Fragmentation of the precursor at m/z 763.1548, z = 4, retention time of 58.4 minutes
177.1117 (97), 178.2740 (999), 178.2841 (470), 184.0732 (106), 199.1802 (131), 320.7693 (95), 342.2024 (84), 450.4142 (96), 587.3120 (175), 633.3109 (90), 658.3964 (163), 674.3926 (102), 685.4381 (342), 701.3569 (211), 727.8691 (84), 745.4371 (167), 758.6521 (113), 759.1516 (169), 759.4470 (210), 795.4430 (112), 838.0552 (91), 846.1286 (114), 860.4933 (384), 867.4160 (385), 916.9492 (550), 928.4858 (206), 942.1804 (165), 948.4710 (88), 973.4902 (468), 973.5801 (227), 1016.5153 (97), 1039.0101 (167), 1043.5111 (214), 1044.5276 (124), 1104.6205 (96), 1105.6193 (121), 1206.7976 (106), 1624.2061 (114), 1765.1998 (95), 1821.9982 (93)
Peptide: RIGYLAASQSFHEGTDVIMLTTNQIRK
Confidence in the match: very likely
Modified residues: none
Chemical formula: C133H217N39O41S
Precursor mass error: +2.8 ppm
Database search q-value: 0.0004
Protein match: AP-3 complex subunit delta-1 (AP3D1, O14617)
Residues: 92-118
Precursor neutral mass: 3048.590 Da
Order not fixed by the main ion series: R1-A6, S8-F11, H12-E13, G14-D16, N23-K27
Assigned peaks: 658.3964 [y5], 759.4470 [y6], 860.4933 [y7], 973.5801 [y8], 1104.6205 [y9], 795.4430 [y14²⁺], 928.4858 [y16²⁺], 674.3926 [b6], 745.4371 [b7], 867.4160 [b16²⁺], 916.9492 [b17²⁺], 973.4902 [b18²⁺], 1039.0101 [b19²⁺], 758.6521 [parent-H2O⁴⁺], 1105.6193 [y9+i]

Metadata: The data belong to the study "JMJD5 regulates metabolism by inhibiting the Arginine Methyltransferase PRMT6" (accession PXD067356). Organisms in this study: Homo sapiens and Mus musculus. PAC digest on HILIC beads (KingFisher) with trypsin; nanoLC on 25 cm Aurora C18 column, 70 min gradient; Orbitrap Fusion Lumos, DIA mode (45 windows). The sample: genotype: JMJD5 wild type. Digested with trypsin. Fragmentation: HCD; instrument: Orbitrap Fusion Lumos.